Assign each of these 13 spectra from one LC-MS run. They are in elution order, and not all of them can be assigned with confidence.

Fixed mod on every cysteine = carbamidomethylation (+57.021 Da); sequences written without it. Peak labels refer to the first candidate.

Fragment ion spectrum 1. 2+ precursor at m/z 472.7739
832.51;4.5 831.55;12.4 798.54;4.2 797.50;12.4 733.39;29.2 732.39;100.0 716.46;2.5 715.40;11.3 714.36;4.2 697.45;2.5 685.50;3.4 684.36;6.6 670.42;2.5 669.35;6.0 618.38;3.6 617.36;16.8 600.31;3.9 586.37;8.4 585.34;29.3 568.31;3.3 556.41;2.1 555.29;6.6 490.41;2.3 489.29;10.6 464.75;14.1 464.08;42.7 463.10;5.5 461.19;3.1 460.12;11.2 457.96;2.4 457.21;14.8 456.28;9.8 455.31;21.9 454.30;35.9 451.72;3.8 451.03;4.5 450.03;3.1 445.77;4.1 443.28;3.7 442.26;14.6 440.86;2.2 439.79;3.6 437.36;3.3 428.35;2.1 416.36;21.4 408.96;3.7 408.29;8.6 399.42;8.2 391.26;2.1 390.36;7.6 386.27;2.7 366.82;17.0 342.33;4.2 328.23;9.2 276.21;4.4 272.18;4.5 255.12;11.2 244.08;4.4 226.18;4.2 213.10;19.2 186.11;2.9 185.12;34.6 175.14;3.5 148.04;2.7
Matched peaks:
| m/z | ion |
|---|---|
| 148.04 | y(1)+ |
| 185.12 | a(2)+ |
| 213.10 | b(2)+ |
| 276.21 | y(2)+ |
| 328.23 | b(3)+ |
| 366.82 | y(6)++ |
| 399.42 | b(7)++ |
| 416.36 | y(7)++ |
| 464.08 | parent-H2O++ |
| 464.75 | parent-NH3++ |
| 489.29 | y(4)+ |
| 490.41 | y(4)+ isotope |
| 555.29 | b(5)+ |
| 556.41 | b(5)+ isotope |
| 600.31 | y(5)-NH3+ |
| 617.36 | y(5)+ |
| 618.38 | y(5)+ isotope |
| 669.35 | b(6)+ |
| 670.42 | b(6)+ isotope |
| 714.36 | y(6)-H2O+ |
| 715.40 | y(6)-NH3+ |
| 716.46 | y(6)-NH3+ isotope |
| 732.39 | y(6)+ |
| 733.39 | y(6)+ isotope |
| 797.50 | b(7)+ |
| 798.54 | b(7)+ isotope |
| 831.55 | y(7)+ |
| 832.51 | y(7)+ isotope |
Top candidate: IVDKVNKE
Posterior probability: 99%
Mass error: -0.6 ppm
Organism: Mycobacterium tuberculosis
Measured neutral mass: 943.533 Da

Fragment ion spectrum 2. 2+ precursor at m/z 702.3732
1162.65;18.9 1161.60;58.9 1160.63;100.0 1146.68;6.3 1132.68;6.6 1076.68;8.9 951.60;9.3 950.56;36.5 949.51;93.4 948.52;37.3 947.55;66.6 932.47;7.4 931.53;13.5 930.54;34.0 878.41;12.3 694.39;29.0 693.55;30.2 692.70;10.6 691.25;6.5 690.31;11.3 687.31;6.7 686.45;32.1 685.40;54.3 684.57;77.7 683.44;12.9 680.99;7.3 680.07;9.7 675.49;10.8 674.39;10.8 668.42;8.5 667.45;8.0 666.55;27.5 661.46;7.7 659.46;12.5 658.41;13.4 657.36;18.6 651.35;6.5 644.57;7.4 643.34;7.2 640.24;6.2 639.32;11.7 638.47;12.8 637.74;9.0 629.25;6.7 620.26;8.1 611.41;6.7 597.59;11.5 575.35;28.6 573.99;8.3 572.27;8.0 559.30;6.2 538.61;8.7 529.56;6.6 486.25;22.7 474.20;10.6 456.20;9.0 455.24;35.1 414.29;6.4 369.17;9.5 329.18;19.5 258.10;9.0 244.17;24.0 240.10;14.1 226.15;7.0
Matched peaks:
| m/z | ion |
|---|---|
| 226.15 | y(2)-H2O+ |
| 240.10 | b(2)-H2O+ |
| 244.17 | y(2)+ |
| 258.10 | b(2)+ |
| 329.18 | b(3)+ |
| 455.24 | y(4)+ |
| 456.20 | y(4)+ isotope |
| 474.20 | y(9)++ |
| 538.61 | y(10)++ |
| 573.99 | y(11)++ |
| 693.55 | parent-H2O++ |
| 694.39 | y(7)+ |
| 878.41 | b(8)+ |
| 930.54 | y(9)-NH3+ |
| 947.55 | y(9)+ |
| 948.52 | y(9)+ isotope |
| 949.51 | b(9)+ |
| 950.56 | b(9)+ isotope |
| 1132.68 | a(11)+ |
| 1146.68 | y(11)+ |
| 1160.63 | b(11)+ |
| 1161.60 | b(11)+ isotope |
Top candidate: (+42.01)-SQAQPRPAAPNPK
Posterior probability: 99%
Mass error: +0.1 ppm
Measured neutral mass: 1402.732 Da

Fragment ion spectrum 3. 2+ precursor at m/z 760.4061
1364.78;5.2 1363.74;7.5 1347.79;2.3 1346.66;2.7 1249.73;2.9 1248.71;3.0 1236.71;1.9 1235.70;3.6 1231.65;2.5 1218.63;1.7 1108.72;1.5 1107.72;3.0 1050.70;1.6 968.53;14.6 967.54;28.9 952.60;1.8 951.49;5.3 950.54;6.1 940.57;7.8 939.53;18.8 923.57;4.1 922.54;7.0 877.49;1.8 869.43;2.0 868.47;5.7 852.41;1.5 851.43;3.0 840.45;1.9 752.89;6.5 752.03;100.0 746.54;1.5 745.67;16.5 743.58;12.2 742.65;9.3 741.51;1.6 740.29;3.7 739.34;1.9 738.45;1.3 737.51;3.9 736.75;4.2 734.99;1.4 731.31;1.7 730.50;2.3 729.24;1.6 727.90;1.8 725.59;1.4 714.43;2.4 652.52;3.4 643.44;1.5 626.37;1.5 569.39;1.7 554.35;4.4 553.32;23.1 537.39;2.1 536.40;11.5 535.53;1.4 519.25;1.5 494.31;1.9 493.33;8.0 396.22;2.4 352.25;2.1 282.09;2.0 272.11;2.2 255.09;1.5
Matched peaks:
| m/z | ion |
|---|---|
| 272.11 | y(2)+ |
| 396.22 | b(3)-NH3+ |
| 536.40 | y(5)-NH3+ |
| 537.39 | y(5)-NH3+ isotope |
| 553.32 | y(5)+ |
| 652.52 | y(6)+ |
| 740.29 | b(7)+ |
| 851.43 | b(8)-NH3+ |
| 852.41 | b(8)-NH3+ isotope |
| 868.47 | b(8)+ |
| 869.43 | b(8)+ isotope |
| 939.53 | a(9)+ |
| 950.54 | b(9)-NH3+ |
| 967.54 | b(9)+ |
| 968.53 | b(9)+ isotope |
| 1107.72 | y(11)+ |
| 1108.72 | y(11)+ isotope |
| 1231.65 | b(12)-NH3+ |
| 1235.70 | y(12)+ |
| 1236.71 | y(12)+ isotope |
| 1248.71 | b(12)+ |
| 1249.73 | b(12)+ isotope |
| 1346.66 | y(13)-NH3+ |
| 1347.79 | y(13)-NH3+ isotope |
| 1363.74 | y(13)+ |
| 1364.78 | y(13)+ isotope |
Top candidate: RQQGVGNQVPPSPR
Posterior probability: 99%
Mass error: -2.5 ppm
Organism: Mycobacterium tuberculosis
Measured neutral mass: 1518.798 Da

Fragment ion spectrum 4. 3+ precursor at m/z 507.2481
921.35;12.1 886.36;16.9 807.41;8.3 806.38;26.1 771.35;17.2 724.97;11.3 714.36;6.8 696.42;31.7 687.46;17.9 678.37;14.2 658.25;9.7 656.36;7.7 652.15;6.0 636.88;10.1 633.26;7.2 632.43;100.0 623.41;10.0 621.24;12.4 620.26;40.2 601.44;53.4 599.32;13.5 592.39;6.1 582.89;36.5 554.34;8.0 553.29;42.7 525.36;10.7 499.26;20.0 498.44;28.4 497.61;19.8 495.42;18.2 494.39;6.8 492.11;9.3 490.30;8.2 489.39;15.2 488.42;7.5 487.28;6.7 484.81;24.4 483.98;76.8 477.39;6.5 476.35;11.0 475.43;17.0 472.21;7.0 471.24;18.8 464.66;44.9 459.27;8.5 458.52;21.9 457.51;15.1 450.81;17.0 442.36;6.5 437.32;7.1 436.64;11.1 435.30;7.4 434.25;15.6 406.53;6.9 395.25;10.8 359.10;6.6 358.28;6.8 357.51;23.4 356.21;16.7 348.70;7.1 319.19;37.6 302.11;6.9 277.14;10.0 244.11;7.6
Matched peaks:
| m/z | ion |
|---|---|
| 319.19 | y(3)+ |
| 348.70 | b(7)-H2O++ |
| 356.21 | b(4)+ |
| 434.25 | y(4)+ |
| 450.81 | b(8)++ |
| 464.66 | y(12)+++ |
| 471.24 | b(5)+ |
| 472.21 | b(5)+ isotope |
| 483.98 | y(13)+++ |
| 487.28 | y(5)-H2O+ |
| 525.36 | y(9)++ |
| 582.89 | y(10)++ |
| 592.39 | b(11)-H2O++ |
| 599.32 | b(6)+ |
| 601.44 | b(11)++ |
| 620.26 | y(6)+ |
| 621.24 | y(6)+ isotope |
| 623.41 | y(11)-H2O++ |
| 632.43 | y(11)++ |
| 636.88 | b(12)++ |
| 678.37 | b(13)-H2O++ |
| 687.46 | b(13)++ or y(12)-H2O++ |
| 696.42 | y(12)++ |
| 714.36 | b(7)+ |
| 724.97 | y(13)++ |
| 806.38 | y(7)+ |
| 807.41 | y(7)+ isotope |
| 921.35 | y(8)+ |
Top candidate: AGKVDKDWDADATK
Posterior probability: 99%
Mass error: -5.9 ppm
Organism: Mycobacterium tuberculosis
Measured neutral mass: 1518.722 Da

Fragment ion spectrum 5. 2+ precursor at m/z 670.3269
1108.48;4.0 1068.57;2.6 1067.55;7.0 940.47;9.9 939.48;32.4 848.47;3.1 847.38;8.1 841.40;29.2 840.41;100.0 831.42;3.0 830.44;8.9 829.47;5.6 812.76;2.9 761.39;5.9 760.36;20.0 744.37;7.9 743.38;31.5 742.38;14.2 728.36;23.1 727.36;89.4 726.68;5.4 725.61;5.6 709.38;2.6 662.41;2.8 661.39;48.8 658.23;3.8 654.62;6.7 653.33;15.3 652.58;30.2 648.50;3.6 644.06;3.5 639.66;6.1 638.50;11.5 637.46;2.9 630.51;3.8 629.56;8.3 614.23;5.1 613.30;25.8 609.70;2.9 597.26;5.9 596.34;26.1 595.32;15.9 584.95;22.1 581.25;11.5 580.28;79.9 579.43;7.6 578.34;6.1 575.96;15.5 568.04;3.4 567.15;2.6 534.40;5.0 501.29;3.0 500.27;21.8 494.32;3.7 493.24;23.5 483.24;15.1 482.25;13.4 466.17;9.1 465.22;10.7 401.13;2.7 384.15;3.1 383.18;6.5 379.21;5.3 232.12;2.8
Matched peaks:
| m/z | ion |
|---|---|
| 232.12 | y(2)+ |
| 379.21 | y(3)+ |
| 383.18 | b(4)-H2O+ |
| 401.13 | b(4)+ |
| 482.25 | b(5)-H2O+ |
| 483.24 | b(5)-NH3+ |
| 493.24 | y(4)+ |
| 494.32 | y(4)+ isotope |
| 500.27 | b(5)+ |
| 501.29 | b(5)+ isotope |
| 534.40 | y(9)++ |
| 575.96 | y(10)-H2O++ |
| 580.28 | y(5)+ |
| 581.25 | y(5)+ isotope |
| 584.95 | y(10)++ |
| 595.32 | b(6)-H2O+ |
| 596.34 | b(6)-NH3+ |
| 597.26 | b(6)-NH3+ isotope |
| 613.30 | b(6)+ |
| 614.23 | b(6)+ isotope |
| 661.39 | parent-H2O++ |
| 709.38 | y(6)-H2O+ |
| 727.36 | y(6)+ |
| 728.36 | y(6)+ isotope |
| 742.38 | b(7)-H2O+ |
| 743.38 | b(7)-NH3+ |
| 744.37 | b(7)-NH3+ isotope |
| 760.36 | b(7)+ |
| 761.39 | b(7)+ isotope |
| 829.47 | b(8)-H2O+ |
| 830.44 | b(8)-NH3+ |
| 831.42 | b(8)-NH3+ isotope |
| 840.41 | y(7)+ |
| 841.40 | y(7)+ isotope |
| 847.38 | b(8)+ |
| 848.47 | b(8)+ isotope |
| 939.48 | y(8)+ |
| 940.47 | y(8)+ isotope |
| 1067.55 | y(9)+ |
| 1068.57 | y(9)+ isotope |
| 1108.48 | b(10)+ |
Top candidate: GNTQVLFSNM(+15.99)GR
Posterior probability: 99%
Mass error: +3.1 ppm
Organism: Mycobacterium tuberculosis
Measured neutral mass: 1338.639 Da

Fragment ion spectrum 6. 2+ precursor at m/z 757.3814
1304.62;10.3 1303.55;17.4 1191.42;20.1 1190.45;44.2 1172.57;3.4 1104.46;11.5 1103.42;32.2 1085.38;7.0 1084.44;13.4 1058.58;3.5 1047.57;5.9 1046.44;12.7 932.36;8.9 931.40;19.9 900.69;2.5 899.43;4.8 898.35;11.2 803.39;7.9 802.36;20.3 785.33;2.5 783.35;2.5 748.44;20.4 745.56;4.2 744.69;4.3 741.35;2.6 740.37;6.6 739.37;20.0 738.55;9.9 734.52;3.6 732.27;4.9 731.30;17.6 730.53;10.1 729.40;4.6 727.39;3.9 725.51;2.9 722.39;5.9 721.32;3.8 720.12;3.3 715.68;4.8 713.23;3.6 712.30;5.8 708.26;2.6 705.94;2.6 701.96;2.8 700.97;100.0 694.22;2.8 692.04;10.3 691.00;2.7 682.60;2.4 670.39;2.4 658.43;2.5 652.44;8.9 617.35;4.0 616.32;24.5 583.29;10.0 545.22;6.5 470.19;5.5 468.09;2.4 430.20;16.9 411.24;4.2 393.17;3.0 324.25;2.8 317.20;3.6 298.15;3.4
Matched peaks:
| m/z | ion |
|---|---|
| 317.20 | y(3)+ |
| 324.25 | b(3)+ |
| 393.17 | b(4)-H2O+ |
| 411.24 | b(4)+ |
| 430.20 | y(4)+ |
| 468.09 | b(5)+ |
| 545.22 | y(5)+ |
| 583.29 | b(6)+ |
| 616.32 | y(6)+ |
| 617.35 | y(6)+ isotope |
| 652.44 | y(13)++ |
| 694.22 | b(7)-H2O+ |
| 700.97 | y(14)++ |
| 712.30 | b(7)+ |
| 731.30 | y(7)+ |
| 732.27 | y(7)+ isotope |
| 748.44 | parent-H2O++ |
| 783.35 | b(8)+ |
| 785.33 | y(8)-NH3+ |
| 802.36 | y(8)+ |
| 803.39 | y(8)+ isotope |
| 898.35 | b(9)+ |
| 899.43 | b(9)+ isotope |
| 931.40 | y(9)+ |
| 932.36 | y(9)+ isotope |
| 1046.44 | y(10)+ |
| 1047.57 | y(10)+ isotope |
| 1084.44 | b(11)+ |
| 1103.42 | y(11)+ |
| 1104.46 | y(11)+ isotope |
| 1172.57 | y(12)-H2O+ |
| 1190.45 | y(12)+ |
| 1191.42 | y(12)+ isotope |
| 1303.55 | y(13)+ |
| 1304.62 | y(13)+ isotope |
Top candidate: LPLSGDEADADIAAR
Posterior probability: 99%
Mass error: +4.1 ppm
Measured neutral mass: 1512.748 Da

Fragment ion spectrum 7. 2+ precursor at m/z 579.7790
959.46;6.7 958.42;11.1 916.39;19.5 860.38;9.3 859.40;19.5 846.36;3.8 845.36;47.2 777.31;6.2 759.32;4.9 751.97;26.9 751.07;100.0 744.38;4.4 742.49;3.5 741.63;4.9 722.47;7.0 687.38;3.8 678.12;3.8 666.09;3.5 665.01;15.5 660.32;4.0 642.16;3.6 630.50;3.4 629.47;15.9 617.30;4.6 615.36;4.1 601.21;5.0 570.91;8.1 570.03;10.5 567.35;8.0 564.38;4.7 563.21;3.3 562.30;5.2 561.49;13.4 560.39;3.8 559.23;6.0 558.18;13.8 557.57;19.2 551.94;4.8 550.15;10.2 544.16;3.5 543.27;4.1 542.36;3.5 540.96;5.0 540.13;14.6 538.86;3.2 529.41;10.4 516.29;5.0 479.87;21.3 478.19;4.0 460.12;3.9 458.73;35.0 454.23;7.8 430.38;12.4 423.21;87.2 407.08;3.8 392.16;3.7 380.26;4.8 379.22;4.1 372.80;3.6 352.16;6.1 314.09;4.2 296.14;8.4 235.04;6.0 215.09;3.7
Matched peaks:
| m/z | ion |
|---|---|
| 215.09 | a(2)+ |
| 296.14 | b(3)-H2O+ |
| 314.09 | b(3)+ |
| 423.21 | y(7)++ |
| 454.23 | y(4)+ |
| 458.73 | y(8)++ |
| 540.13 | b(5)-H2O+ |
| 540.96 | b(5)-H2O+ isotope |
| 558.18 | b(5)+ |
| 559.23 | b(5)+ isotope |
| 601.21 | y(5)+ |
| 687.38 | b(6)-H2O+ |
| 845.36 | y(7)+ |
| 846.36 | y(7)+ isotope |
| 916.39 | y(8)+ |
Top candidate: EIAPFM(+15.99)SYGK
Posterior probability: 90%
Mass error: +0.6 ppm
Organism: Mycobacterium tuberculosis
Measured neutral mass: 1157.543 Da

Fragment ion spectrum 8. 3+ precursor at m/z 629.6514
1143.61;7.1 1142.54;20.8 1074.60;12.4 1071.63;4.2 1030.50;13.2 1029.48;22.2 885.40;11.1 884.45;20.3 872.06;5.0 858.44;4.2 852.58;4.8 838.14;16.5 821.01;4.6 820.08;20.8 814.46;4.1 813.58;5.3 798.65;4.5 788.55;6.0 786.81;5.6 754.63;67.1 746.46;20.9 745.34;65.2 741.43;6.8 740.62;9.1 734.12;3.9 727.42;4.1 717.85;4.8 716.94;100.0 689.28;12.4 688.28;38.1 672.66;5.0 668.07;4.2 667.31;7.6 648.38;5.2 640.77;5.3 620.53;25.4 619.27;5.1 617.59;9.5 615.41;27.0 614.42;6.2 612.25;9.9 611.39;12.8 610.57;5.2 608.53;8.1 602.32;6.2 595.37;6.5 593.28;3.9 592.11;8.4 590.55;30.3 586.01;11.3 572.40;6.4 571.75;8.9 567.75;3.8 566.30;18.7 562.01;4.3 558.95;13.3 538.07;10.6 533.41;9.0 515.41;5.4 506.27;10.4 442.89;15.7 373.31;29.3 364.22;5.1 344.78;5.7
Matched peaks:
| m/z | ion |
|---|---|
| 373.31 | y(7)++ |
| 506.27 | b(10)-H2O++ |
| 533.41 | y(5)+ |
| 538.07 | y(10)++ |
| 571.75 | b(11)++ |
| 595.37 | y(11)++ |
| 611.39 | b(12)-H2O++ |
| 620.53 | b(12)++ |
| 648.38 | y(6)+ |
| 727.42 | y(7)-H2O+ |
| 745.34 | y(7)+ |
| 746.46 | y(7)+ isotope |
| 788.55 | y(15)++ |
| 813.58 | b(8)+ |
| 838.14 | y(16)++ |
| 858.44 | y(8)+ |
| 1029.48 | b(10)+ |
| 1030.50 | b(10)+ isotope |
| 1074.60 | y(10)+ |
| 1142.54 | b(11)+ |
| 1143.61 | b(11)+ isotope |
Top candidate: LVVSDLADSELPDGSVDR
Posterior probability: 90%
Mass error: +2.9 ppm
Organism: Mycobacterium tuberculosis
Measured neutral mass: 1885.932 Da

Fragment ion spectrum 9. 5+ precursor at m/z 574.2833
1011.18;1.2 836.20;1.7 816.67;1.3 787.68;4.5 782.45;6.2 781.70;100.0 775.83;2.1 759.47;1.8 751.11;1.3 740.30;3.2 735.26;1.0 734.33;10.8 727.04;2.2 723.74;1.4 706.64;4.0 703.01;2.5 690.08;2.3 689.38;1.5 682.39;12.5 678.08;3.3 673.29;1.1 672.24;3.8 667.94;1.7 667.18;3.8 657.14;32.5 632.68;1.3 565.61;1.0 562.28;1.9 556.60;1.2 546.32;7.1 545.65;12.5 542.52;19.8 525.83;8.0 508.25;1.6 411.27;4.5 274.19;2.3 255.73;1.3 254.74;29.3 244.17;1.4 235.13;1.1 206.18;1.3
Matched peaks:
| m/z | ion |
|---|---|
| 254.74 | y(4)++ |
| 274.19 | y(2)+ |
| 411.27 | y(3)+ |
| 545.65 | b(10)++ |
| 678.08 | y(19)+++ |
| 690.08 | b(7)+ |
| 703.01 | y(14)++ |
| 727.04 | y(20)+++ |
| 781.70 | b(23)-H2O+++ or b(23)-NH3+++ |
| 787.68 | b(23)+++ |
Top candidate: AATPAYDFRPFIIADADTGHGGDPHVR
Posterior probability: 90%
Mass error: +0.5 ppm
Organism: Mycobacterium tuberculosis
Measured neutral mass: 2866.380 Da

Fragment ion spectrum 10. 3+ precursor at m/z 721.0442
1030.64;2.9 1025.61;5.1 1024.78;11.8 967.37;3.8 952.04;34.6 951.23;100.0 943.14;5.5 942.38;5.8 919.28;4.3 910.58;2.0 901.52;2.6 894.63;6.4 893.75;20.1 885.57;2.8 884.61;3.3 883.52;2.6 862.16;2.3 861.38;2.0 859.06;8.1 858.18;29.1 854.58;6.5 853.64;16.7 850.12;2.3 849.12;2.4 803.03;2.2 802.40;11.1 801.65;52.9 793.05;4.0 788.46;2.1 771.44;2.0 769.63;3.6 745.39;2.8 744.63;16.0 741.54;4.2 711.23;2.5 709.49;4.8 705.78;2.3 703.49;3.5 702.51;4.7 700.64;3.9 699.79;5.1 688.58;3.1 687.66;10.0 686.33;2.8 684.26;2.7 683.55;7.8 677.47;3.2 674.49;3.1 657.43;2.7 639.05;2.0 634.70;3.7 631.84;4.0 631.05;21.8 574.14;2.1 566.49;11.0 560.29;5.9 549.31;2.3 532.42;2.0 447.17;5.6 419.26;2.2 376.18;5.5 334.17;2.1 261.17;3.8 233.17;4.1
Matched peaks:
| m/z | ion |
|---|---|
| 233.17 | a(2)+ |
| 261.17 | b(2)+ |
| 376.18 | b(3)+ |
| 447.17 | b(4)+ |
| 560.29 | b(5)+ |
| 566.49 | y(10)++ |
| 631.05 | y(11)++ |
| 687.66 | y(12)++ |
| 741.54 | y(7)+ |
| 744.63 | y(13)++ |
| 788.46 | b(7)+ |
| 801.65 | y(14)++ |
| 858.18 | y(15)++ |
| 893.75 | y(16)++ |
| 901.52 | b(8)+ |
| 951.23 | y(17)++ |
| 1024.78 | y(18)++ |
| 1030.64 | b(9)+ |
Top candidate: IFDALNNIESM(+15.99)RPAIDAVR
Posterior probability: 99%
Mass error: +5.1 ppm
Measured neutral mass: 2160.111 Da

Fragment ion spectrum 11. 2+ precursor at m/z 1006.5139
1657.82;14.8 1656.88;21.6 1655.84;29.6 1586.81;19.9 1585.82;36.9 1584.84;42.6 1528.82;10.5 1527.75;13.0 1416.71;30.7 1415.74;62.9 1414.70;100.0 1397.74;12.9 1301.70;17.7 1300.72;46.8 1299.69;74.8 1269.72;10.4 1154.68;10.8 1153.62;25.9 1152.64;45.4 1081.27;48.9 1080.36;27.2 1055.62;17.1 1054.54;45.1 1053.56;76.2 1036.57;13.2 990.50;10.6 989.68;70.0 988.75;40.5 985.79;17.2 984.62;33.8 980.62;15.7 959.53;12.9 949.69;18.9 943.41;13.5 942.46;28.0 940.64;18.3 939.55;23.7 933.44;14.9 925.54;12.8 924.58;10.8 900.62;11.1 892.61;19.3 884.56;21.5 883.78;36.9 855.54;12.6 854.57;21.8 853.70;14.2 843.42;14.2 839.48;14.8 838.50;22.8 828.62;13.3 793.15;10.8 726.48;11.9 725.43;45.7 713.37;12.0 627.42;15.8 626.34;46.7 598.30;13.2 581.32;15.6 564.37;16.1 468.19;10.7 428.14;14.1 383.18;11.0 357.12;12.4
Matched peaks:
| m/z | ion |
|---|---|
| 357.12 | b(3)+ |
| 383.18 | y(3)+ |
| 428.14 | b(4)+ |
| 468.19 | b(5)-NH3+ |
| 581.32 | b(6)-NH3+ |
| 598.30 | b(6)+ |
| 626.34 | y(5)+ |
| 627.42 | y(5)+ isotope |
| 713.37 | b(7)+ |
| 725.43 | y(6)+ |
| 726.48 | y(6)+ isotope |
| 793.15 | y(14)++ |
| 828.62 | y(15)++ |
| 838.50 | y(7)+ |
| 839.48 | y(7)+ isotope |
| 843.42 | b(8)-NH3+ |
| 892.61 | y(16)++ |
| 933.44 | b(17)++ |
| 939.55 | y(8)+ |
| 942.46 | b(9)-NH3+ |
| 943.41 | b(9)-NH3+ isotope |
| 949.69 | y(17)++ |
| 959.53 | b(9)+ |
| 1036.57 | y(9)-NH3+ |
| 1053.56 | y(9)+ |
| 1054.54 | y(9)+ isotope |
| 1152.64 | y(10)+ |
| 1153.62 | y(10)+ isotope |
| 1269.72 | b(12)-H2O+ |
| 1299.69 | y(11)+ |
| 1300.72 | y(11)+ isotope |
| 1397.74 | y(12)-NH3+ |
| 1414.70 | y(12)+ |
| 1415.74 | y(12)+ isotope |
| 1527.75 | y(13)+ |
| 1528.82 | y(13)+ isotope |
| 1584.84 | y(14)+ |
| 1585.82 | y(14)+ isotope |
| 1655.84 | y(15)+ |
| 1656.88 | y(15)+ isotope |
Top candidate: NNQAGIDFVNTLVNEHVK
Posterior probability: 99%
Mass error: +0.5 ppm
Organism: Mycobacterium tuberculosis
Measured neutral mass: 2011.013 Da

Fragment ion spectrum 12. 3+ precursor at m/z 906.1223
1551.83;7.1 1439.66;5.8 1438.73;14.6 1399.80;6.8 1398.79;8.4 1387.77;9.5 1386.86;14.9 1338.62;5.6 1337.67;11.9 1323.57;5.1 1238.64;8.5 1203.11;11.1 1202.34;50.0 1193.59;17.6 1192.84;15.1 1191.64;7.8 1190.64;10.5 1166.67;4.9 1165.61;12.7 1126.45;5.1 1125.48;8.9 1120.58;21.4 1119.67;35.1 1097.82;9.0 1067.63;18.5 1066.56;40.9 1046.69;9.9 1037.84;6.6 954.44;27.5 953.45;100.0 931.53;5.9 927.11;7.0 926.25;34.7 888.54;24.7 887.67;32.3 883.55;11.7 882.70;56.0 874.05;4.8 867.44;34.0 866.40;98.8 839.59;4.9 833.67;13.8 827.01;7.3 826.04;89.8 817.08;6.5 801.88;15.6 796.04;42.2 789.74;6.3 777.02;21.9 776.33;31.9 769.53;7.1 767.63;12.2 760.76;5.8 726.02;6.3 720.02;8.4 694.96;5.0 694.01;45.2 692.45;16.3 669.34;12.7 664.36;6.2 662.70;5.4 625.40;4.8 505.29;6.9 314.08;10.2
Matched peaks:
| m/z | ion |
|---|---|
| 505.29 | y(4)+ |
| 625.40 | b(6)+ |
| 720.02 | b(15)++ |
| 767.63 | b(16)-H2O++ |
| 769.53 | y(6)+ |
| 776.33 | b(16)++ |
| 817.08 | b(17)-H2O++ |
| 826.04 | b(17)++ |
| 866.40 | y(7)+ |
| 867.44 | y(7)+ isotope |
| 882.70 | b(18)++ |
| 926.25 | b(19)++ |
| 953.45 | y(8)+ |
| 954.44 | y(8)+ isotope |
| 1046.69 | y(20)++ |
| 1066.56 | y(9)+ |
| 1067.63 | y(9)+ isotope |
| 1097.82 | b(22)-H2O++ |
| 1165.61 | y(10)+ |
| 1166.67 | y(10)+ isotope |
| 1202.34 | y(23)++ |
| 1323.57 | b(14)+ |
| 1438.73 | b(15)+ |
| 1439.66 | b(15)+ isotope |
| 1551.83 | b(16)+ |
Top candidate: TVIPVDPAGDGGLMDIVLSPTYSQDR
Posterior probability: 90%
Mass error: +0.9 ppm
Measured neutral mass: 2715.345 Da

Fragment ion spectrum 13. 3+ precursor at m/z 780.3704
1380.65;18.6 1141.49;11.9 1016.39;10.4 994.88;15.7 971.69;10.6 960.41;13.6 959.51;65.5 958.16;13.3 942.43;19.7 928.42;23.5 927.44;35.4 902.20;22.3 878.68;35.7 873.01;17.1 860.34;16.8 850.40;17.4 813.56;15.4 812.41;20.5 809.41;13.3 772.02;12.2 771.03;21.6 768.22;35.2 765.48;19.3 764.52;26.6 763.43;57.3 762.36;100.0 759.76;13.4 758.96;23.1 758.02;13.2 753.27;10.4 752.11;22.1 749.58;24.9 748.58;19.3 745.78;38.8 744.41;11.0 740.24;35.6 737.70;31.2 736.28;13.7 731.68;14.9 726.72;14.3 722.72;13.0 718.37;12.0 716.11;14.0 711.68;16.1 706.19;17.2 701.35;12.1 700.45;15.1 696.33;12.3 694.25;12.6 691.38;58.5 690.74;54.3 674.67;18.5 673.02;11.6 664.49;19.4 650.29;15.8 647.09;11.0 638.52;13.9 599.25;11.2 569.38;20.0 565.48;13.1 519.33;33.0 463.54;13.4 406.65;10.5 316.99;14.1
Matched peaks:
| m/z | ion |
|---|---|
| 690.74 | y(12)++ |
| 740.24 | y(13)++ |
| 812.41 | y(6)+ |
| 860.34 | b(7)+ |
| 878.68 | y(15)++ or b(16)++ |
| 927.44 | y(7)+ |
| 928.42 | y(7)+ isotope |
| 959.51 | b(8)+ |
| 960.41 | b(8)+ isotope |
| 1141.49 | y(9)+ |
| 1380.65 | y(12)+ |
Top candidate: EIEVLEFVPAADVDPMM(+15.99)FDR
Posterior probability: 45%
Other contenders: EIEVLEFVPAADVDPM(+15.99)MFDR (45%)
Organism: Mycobacterium tuberculosis
Measured neutral mass: 2338.089 Da

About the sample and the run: Organism of origin: Mycobacterium tuberculosis variant bovis BCG. Conditions of this sample: strain: BCG; material: membrane vesicles; extract: SDS-PAGE in-gel tryptic digest. Proteolytic enzyme: trypsin. Instrument used: LTQ Orbitrap Velos Pro. Fragment masses are of low resolution, good to about 0.5 m/z.